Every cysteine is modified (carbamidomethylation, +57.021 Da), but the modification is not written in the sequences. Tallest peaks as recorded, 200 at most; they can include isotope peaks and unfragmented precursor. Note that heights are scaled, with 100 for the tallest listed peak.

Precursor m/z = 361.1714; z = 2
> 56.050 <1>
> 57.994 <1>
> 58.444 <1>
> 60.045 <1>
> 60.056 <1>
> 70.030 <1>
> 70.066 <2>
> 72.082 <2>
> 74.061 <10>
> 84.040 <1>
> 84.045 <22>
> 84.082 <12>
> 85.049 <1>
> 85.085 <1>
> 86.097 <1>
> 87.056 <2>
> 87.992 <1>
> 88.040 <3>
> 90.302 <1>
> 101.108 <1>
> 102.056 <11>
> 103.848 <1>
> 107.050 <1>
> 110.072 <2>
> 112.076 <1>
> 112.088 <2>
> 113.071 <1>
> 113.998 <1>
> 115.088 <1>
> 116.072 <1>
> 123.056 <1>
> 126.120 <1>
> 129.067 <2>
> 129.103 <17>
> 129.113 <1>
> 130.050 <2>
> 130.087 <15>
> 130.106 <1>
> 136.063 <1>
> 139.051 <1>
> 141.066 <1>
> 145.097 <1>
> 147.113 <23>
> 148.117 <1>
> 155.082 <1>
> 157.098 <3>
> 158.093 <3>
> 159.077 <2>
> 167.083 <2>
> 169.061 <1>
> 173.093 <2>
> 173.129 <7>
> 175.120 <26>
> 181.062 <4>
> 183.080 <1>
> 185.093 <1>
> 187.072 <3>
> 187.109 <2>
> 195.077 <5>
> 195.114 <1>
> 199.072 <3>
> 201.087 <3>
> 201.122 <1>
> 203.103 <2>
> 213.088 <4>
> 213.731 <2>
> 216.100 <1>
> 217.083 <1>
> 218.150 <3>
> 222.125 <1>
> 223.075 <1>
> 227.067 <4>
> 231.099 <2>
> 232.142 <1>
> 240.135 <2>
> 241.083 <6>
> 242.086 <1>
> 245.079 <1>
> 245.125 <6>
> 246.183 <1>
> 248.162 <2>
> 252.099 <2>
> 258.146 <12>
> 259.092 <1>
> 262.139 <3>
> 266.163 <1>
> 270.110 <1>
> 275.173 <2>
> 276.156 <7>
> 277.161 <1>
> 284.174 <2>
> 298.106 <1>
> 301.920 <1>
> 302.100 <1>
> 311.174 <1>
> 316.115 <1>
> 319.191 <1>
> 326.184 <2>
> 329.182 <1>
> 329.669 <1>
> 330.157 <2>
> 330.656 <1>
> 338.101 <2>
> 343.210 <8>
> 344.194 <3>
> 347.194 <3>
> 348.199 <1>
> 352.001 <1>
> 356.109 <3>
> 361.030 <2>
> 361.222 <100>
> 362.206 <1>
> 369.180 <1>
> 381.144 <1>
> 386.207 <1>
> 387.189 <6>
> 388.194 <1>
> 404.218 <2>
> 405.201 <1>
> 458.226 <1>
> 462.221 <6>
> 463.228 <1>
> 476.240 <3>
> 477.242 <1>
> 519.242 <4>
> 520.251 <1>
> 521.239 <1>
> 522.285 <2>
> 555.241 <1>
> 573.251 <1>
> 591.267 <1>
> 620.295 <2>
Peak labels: a1 = 74.061, imm E-H2O = 84.045, imm K-NH3 = 84.082, imm E-H2O M+1 = 85.049, imm K-NH3 M+1 = 85.085, imm D = 88.040, imm K = 101.108, imm E = 102.056, y1-H2O = 129.103, y1-NH3 = 130.087, y1 = 147.113, y1 M+1 = 148.117, b2-H2O = 185.093, y2-NH3 = 201.122, b2 = 203.103, y2 = 218.150, y3-NH3 = 258.146, y3 = 275.173, int(DEG) = 302.100, y4-H2O = 386.207, y4-NH3 = 387.189, y4-NH3 M+1 = 388.194, y4 = 404.218, y5 = 519.242, y6 = 620.295
Likeliest peptide: TTDEGAK (99%)
Elemental formula: C28H48N8O14
Share of listed intensity explained: 34%
Bond coverage: 6 of 6
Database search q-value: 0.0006
Organism: Homo sapiens

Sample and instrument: Sample source (organism): Homo sapiens. Sample details: time: 7 h; method: label-free. Protease used: trypsin. Spectra were acquired by HCD fragmentation.